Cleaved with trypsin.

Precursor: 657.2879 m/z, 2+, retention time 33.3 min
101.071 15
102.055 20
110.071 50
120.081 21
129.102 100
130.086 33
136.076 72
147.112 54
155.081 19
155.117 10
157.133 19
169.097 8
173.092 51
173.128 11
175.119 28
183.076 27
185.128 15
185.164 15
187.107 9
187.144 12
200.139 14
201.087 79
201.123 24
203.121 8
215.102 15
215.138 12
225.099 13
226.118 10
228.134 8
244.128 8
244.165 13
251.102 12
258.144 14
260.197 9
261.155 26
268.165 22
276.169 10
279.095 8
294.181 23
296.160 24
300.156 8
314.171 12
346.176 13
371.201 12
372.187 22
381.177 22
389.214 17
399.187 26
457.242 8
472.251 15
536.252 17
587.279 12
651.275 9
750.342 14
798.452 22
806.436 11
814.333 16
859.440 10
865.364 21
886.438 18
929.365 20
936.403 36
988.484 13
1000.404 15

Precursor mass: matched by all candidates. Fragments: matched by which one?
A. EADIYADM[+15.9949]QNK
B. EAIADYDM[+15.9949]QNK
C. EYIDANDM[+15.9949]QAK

Choice B, EAIADYDM[+15.9949]QNK.

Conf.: near certain
What each peak is:
101.071: immonium Q
102.055: a1
129.102: y1-18
130.086: y1-17
136.076: immonium Y
147.112: y1
173.092: a2
183.076: b2-18
201.087: b2
244.128: y2-17
261.155: y2
296.160: b3-18
300.156: int(IAD)
314.171: b3
371.201: y3-18
372.187: y3-17
389.214: y3
472.251: y4-64
536.252: y4
587.279: y5-64
651.275: y5
750.342: y6-64
814.333: y6
865.364: y7-64
929.365: y7
936.403: y8-64
1000.404: y8